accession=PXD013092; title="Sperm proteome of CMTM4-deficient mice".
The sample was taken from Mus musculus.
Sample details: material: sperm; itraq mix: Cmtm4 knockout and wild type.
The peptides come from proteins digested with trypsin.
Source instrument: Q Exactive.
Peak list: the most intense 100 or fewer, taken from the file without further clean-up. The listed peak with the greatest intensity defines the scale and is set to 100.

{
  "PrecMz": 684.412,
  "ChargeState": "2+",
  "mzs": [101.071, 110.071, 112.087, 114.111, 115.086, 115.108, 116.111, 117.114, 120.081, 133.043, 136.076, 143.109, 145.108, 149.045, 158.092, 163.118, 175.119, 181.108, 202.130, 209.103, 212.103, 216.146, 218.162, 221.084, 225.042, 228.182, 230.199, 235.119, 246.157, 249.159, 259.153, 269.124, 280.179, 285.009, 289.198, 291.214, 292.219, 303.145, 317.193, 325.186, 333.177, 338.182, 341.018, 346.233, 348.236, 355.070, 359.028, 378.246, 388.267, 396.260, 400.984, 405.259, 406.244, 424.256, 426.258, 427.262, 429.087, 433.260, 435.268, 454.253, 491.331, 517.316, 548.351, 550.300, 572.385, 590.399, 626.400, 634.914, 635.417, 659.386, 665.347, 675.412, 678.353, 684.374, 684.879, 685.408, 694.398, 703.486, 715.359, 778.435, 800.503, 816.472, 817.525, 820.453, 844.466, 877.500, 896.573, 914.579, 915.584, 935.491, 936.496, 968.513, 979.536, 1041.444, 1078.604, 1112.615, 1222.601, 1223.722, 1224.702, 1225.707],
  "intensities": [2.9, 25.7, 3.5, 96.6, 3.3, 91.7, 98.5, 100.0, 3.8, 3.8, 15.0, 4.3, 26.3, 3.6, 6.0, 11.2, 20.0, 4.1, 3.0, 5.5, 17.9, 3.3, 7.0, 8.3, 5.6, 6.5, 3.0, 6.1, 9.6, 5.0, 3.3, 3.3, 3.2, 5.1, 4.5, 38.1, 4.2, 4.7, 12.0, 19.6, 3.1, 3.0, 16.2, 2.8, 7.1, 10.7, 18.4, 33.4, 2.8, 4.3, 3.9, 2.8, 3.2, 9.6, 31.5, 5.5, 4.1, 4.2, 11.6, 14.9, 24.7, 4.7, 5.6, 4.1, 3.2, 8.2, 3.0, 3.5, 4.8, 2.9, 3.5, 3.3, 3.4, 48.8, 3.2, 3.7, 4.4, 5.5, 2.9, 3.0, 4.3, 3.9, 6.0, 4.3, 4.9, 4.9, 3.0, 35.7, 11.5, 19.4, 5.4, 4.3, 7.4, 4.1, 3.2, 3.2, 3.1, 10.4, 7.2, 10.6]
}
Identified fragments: H immonium (110.071), reporter ion (114.111), reporter ion (115.108), reporter ion (116.111), reporter ion (117.114), whole tag (145.108), a1 (218.162), b1 (246.157), a2 (289.198), y1 (291.214), y1 M+1 (292.219), b2 (317.193), internal PNL (325.186), b5(2+) (333.177), y2 (378.246), internal PNLV (424.256), a3 (426.258), a3 M+1 (427.262), b3 (454.253), y3 (491.331), y8-H2O(2+) (517.316), y4-H2O (572.385), y4 (590.399), b5 (665.347), precursor-H2O(2+) (675.412), y5 (703.486), b6 (778.435), y6-NH3 (800.503), y6 (817.525), b7 (877.500), y7-H2O (896.573), y7 (914.579), y7 M+1 (915.584)
Proposed sequence: [+144.1021]-TAHPNLVLSK[+144.1021] (99%)
PTMs: an iTRAQ 4-plex tag on the N-terminus and an iTRAQ 4-plex tag on K10
Formula: C56[13C]6H106N16[15N]2O16
Theoretical neutral mass: 1366.8176 Da
Explained intensity: 63%
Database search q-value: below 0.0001
Protein match: E3 ubiquitin-protein ligase TRIM69 (Trim69, Q80X56)
Protein positions: 332-341
Measured neutral mass: 1366.809 Da
Order not fixed by the main ion series: none